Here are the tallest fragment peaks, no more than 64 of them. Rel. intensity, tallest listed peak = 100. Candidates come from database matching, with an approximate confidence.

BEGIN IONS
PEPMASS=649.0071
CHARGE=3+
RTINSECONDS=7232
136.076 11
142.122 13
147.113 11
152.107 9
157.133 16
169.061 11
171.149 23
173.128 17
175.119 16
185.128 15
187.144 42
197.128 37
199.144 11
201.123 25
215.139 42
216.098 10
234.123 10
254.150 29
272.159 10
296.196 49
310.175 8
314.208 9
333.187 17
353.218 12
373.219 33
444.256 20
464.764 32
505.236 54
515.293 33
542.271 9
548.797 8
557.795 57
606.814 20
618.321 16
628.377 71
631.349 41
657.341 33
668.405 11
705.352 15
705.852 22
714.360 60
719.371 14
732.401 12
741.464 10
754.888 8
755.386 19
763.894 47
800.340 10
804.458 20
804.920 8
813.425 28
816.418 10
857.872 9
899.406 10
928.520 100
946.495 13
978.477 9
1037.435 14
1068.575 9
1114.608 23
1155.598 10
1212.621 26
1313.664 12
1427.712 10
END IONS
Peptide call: no peptide assigned

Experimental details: Conditions of this sample: organism: Synechococcus; treatment: cyanophage infection. For digestion, trypsin was used. MS instrument: Q Exactive | fragmentation: HCD.